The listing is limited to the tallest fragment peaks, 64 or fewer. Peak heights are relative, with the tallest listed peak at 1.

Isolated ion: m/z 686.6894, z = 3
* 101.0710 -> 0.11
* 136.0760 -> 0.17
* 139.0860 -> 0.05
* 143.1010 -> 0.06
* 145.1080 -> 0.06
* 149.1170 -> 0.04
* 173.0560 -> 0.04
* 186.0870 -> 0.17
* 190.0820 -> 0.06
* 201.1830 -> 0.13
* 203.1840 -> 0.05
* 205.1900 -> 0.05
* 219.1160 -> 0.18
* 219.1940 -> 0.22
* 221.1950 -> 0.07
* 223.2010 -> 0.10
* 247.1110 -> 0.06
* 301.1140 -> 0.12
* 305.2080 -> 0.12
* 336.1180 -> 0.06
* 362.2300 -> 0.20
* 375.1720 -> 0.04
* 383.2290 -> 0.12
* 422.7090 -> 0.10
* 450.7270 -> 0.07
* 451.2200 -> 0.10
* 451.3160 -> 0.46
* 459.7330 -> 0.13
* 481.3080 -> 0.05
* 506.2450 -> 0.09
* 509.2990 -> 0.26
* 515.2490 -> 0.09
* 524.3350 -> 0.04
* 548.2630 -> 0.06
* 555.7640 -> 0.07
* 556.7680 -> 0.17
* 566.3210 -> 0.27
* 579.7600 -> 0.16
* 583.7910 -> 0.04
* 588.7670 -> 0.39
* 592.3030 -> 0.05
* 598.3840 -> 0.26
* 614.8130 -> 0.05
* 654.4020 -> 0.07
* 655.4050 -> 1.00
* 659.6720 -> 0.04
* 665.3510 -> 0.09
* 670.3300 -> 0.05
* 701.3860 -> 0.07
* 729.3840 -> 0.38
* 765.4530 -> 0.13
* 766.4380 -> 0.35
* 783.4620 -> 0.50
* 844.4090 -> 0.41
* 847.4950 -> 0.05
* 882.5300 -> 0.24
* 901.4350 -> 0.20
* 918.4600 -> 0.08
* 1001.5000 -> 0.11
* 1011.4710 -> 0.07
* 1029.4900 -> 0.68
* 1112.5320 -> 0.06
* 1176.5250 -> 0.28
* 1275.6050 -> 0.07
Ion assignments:
101.0710: immonium Q
136.0760: immonium Y
173.0560: internal DG
186.0870: internal GQ
219.1160: internal M[+15.9949]V-CO
247.1110: internal M[+15.9949]V
301.1140: internal DGQ
336.1180: internal GYD
362.2300: b1
451.3160: y1
481.3080: a2
509.2990: b2
566.3210: b3
598.3840: y2
655.4050: y3
665.3510: prec-CH4SO(3+)
701.3860: a4
729.3840: b4
765.4530: y4-H2O
766.4380: y4-NH3
783.4620: y4
844.4090: b5
882.5300: y5
901.4350: b6
1001.5000: a7
1011.4710: b7-H2O
1029.4900: b7
1112.5320: b8-CH4SO
1176.5250: b8
Peptide call: [+304.2054]-GFGYDGQM[+15.9949]VQGFK[+304.2054] [confident, 99%]
Mods: an iTRAQ 8-plex tag on the N-terminus, oxidation on M8 and an iTRAQ 8-plex tag on K13 | Chemical formula: C79[13C]14H140N22[15N]2O26S | Error: -1.8 ppm | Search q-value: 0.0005 | From protein: acetylornithine transaminase (PHATRDRAFT_50577, B7GEJ6) | Protein's organism: Phaeodactylum tricornutum | Residues the ladder does not order: none

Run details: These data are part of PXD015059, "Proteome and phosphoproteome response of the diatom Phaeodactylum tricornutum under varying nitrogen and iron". Sample from Phaeodactylum tricornutum. Proteins were cut into peptides with trypsin. Spectra were acquired on LTQ Orbitrap Velos.